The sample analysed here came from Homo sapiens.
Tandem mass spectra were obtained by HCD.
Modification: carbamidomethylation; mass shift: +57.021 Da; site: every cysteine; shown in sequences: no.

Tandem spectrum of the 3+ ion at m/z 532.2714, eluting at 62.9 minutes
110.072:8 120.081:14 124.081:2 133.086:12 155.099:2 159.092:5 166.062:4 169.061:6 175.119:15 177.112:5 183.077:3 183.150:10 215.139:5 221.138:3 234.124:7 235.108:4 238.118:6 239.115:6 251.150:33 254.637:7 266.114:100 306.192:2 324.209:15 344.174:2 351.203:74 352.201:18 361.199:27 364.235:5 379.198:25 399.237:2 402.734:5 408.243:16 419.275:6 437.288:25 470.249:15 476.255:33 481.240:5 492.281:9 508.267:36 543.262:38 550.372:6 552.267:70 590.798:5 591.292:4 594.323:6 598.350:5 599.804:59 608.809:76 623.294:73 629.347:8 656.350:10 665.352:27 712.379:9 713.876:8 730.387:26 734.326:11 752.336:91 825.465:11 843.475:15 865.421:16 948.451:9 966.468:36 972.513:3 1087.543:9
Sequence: [Gln->pyro-Glu]-QGPLLHTIEDFWR, 99%
Formula: C75H107N19O20
Theoretical neutral mass: 1593.7940 Da
Explained intensity: 85%
Protein match: Receptor-type tyrosine-protein phosphatase alpha (PTPRA, P18433)
Residues: 607-619
Taxon: Homo sapiens
Observed mass: 1593.792 Da
Peaks accounted for:
110.072 8 imm. H
120.081 14 imm. F
124.081 2 unknown
133.086 12 unknown
155.099 2 unknown
159.092 5 imm. W
166.062 4 unknown
169.061 6 b2
175.119 15 y1
177.112 5 unknown
183.077 3 unknown
183.150 10 unknown
215.139 5 int TI
221.138 3 unknown
234.124 7 unknown
235.108 4 unknown
238.118 6 a3
239.115 6 int HT
251.150 33 int LH
254.637 7 y3²⁺
266.114 100 b3
306.192 2 unknown
324.209 15 unknown
344.174 2 y2-NH3
351.203 74 a4
352.201 18 unknown
361.199 27 y2
364.235 5 int LLH
379.198 25 b4
399.237 2 unknown
402.734 5 unknown
408.243 16 unknown
419.275 6 unknown
437.288 25 unknown
470.249 15 unknown
476.255 33 y11³⁺
481.240 5 int HTIE
492.281 9 b5
508.267 36 y3
543.262 38 y8-H2O²⁺
550.372 6 unknown
552.267 70 y8²⁺
590.798 5 unknown
591.292 4 unknown
594.323 6 unknown
598.350 5 unknown
599.804 59 y9-H2O²⁺
608.809 76 y9²⁺
623.294 73 y4
629.347 8 b6
656.350 10 y10-H2O²⁺
665.352 27 y10²⁺
712.379 9 b7-H2O
713.876 8 y11²⁺
730.387 26 b7
734.326 11 y5-H2O
752.336 91 y5
825.465 11 b8-H2O
843.475 15 b8
865.421 16 y6
948.451 9 y7-H2O
966.468 36 y7
972.513 3 b9
1087.543 9 b10